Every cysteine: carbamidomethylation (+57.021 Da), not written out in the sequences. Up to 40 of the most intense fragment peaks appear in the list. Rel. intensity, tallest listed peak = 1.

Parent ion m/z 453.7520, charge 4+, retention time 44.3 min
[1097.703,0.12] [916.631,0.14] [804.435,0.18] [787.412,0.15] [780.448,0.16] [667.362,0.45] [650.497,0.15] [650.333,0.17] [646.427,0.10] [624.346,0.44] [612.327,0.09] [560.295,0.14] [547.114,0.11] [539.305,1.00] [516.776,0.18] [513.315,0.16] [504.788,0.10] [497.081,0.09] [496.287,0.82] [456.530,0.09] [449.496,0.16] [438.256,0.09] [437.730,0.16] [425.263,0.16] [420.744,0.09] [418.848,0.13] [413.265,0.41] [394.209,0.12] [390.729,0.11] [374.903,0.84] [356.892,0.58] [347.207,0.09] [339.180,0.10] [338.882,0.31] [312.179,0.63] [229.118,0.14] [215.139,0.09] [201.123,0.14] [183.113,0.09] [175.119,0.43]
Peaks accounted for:
175.119  y1 +R
312.179  y2 +H
425.263  y3 +L
539.305  y4 +N
667.362  y5 +Q
780.448  y6 +L
390.729  y6++
504.788  y8++ +VE
513.315  b4
804.435  b6 +YQ
516.776  b8++ +VE
560.295  y9-NH3++
496.287  b4-NH3
787.412  b6-NH3
394.209  b6-NH3++
449.496  precursor-NH3++++
201.123  int(LD-CO)
229.118  int(LD)
Likeliest peptide: KRLDYQVELQNLHR (secure, 99%)
Modified residues: none
Formula: C79H130N26O23
Theoretical neutral mass: 1810.9802 Da
Error: -0.7 ppm
Bonds covered: 8 of 13
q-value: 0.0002
Order not shown by the fragments: K1-D4, Y5-Q6, V7-E8

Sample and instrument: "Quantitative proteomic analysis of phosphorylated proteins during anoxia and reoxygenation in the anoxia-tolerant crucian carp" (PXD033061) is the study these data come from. Organism of origin: Carassius carassius. The sample: material: brain; extract: phosphopeptides (TiO2 enrichment). Enzyme: trypsin. Data were collected on Q Exactive.